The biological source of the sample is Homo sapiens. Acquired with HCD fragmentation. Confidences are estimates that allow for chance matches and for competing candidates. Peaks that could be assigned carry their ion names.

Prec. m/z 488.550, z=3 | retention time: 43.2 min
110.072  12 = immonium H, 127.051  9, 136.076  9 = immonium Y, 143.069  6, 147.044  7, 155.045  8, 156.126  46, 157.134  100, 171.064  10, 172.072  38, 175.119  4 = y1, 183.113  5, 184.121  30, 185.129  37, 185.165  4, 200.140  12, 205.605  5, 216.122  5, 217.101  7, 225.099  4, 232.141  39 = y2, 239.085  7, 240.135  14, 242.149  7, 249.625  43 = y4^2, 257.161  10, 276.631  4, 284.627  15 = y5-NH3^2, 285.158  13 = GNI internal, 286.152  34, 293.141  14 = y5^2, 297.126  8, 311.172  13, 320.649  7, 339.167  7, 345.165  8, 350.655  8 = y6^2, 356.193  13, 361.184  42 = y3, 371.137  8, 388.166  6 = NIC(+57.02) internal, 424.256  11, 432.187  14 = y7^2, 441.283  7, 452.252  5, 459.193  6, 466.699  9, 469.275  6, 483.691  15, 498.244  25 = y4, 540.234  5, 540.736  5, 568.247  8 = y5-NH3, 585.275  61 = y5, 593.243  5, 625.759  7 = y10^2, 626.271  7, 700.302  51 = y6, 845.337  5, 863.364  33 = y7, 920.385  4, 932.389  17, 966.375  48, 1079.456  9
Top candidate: (+43.01)-LGNIC(+57.02)YDSHEGR, 0.99
Modified residues: carbamylation on the N-terminus and carbamidomethylation on C5 | Elemental formula: C59H90N20O22S | Calculated mass: 1462.6259 Da | Explained intensity: 39% | Protein match: Rap1 GTPase-GDP dissociation stimulator 1 (RAP1GDS1, P52306) | Protein positions: 113-124 | Organism: Homo sapiens | Precursor neutral mass: 1462.628 Da | Residues whose order the peaks leave open: L1-G2, N3-C5